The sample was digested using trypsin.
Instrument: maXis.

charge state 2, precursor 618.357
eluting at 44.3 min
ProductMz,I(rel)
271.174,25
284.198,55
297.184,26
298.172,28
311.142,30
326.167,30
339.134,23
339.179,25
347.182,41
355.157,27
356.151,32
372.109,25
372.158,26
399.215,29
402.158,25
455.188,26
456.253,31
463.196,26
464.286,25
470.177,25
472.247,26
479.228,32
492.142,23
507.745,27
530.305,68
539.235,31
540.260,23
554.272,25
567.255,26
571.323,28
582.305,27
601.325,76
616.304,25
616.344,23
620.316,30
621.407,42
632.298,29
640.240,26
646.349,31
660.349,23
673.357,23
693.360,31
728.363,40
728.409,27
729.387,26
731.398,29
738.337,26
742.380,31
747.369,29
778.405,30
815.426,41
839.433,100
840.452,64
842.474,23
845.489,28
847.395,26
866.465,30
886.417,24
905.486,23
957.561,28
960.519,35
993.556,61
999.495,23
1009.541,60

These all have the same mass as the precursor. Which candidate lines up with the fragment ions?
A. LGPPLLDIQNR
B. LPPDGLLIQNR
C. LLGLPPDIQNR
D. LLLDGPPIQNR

Answer: C
Matched b and y ions: 1 for A, 1 for B, 5 for C and 2 for D.

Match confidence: secure
Peaks accounted for: b3 = 284.20, y4 = 530.31, y6 = 742.38, y7 = 839.43, y9 = 1009.54